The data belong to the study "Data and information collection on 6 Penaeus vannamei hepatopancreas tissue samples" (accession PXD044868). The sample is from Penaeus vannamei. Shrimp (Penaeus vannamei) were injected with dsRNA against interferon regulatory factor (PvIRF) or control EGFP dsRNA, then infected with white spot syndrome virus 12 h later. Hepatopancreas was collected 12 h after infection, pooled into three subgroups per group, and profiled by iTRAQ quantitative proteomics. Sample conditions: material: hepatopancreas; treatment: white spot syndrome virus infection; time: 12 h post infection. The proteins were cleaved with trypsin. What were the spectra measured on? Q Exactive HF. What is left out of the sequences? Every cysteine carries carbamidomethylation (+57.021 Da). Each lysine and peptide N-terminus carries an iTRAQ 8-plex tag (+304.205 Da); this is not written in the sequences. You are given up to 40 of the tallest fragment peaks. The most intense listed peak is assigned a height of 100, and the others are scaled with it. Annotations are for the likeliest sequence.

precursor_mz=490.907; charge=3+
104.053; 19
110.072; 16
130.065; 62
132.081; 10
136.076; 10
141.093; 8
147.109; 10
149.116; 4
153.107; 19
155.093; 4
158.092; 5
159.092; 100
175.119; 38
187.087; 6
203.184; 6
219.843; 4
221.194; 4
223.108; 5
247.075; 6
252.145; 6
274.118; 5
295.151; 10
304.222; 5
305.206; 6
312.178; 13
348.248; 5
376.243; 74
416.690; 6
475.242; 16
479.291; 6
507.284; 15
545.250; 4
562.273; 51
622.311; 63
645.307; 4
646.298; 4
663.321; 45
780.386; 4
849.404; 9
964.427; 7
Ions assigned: {"y1 +R": 175.12, "y2 +H": 312.18, "y3 +Y": 475.24, "y4 +S": 562.27, "y5 +T": 663.32, "y6 +W": 849.40, "y7 +D": 964.43, "b3 +AMD": 622.31, "y1-NH3": 158.09, "y2-NH3": 295.15, "y4-NH3": 545.25, "y5-H2O": 645.31, "y5-NH3": 646.30, "y6-NH3^2": 416.69, "a2": 479.29, "MD internal": 247.08, "M immonium": 104.05, "H immonium": 110.07, "Y immonium": 136.08, "W immonium": 159.09}
Ranked matches: {"AMDWTSYHR": "near certain"}
PTMs: only the fixed ones | Molecular formula: C58[13C]7H95N18[15N]O18S | Monoisotopic mass: 1469.7028 Da | Matched intensity: 62% | Cleavages seen: 7 of 8 | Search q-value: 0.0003 | Order taken from the database: A1-M2